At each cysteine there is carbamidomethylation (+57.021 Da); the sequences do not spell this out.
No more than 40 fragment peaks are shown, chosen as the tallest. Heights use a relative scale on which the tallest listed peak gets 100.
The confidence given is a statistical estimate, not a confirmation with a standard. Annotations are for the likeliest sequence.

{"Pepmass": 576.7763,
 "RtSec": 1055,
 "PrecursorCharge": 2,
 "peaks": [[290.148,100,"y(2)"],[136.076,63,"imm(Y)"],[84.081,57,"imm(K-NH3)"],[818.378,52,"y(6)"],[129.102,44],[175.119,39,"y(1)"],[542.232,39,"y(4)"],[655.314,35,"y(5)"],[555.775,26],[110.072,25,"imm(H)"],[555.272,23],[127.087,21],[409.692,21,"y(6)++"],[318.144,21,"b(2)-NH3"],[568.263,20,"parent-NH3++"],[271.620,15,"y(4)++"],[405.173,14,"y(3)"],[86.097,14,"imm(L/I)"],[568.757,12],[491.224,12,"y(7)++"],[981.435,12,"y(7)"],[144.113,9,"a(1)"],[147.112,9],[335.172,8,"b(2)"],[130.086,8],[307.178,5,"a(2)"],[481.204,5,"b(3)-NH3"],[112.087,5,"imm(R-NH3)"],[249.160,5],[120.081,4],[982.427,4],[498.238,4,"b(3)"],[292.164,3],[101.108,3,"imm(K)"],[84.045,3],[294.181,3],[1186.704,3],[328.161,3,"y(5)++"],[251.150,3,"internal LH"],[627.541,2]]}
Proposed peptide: [Carbamyl]-KYYLHDDR, 0.99
Theoretical neutral mass: 1151.5360 Da
Mass error: +1.8 ppm
Explained intensity: 77%

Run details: The sample was obtained from Homo sapiens. Sample details: strain: LoVo. Digestion of the proteins employed trypsin. Fragmentation type: HCD.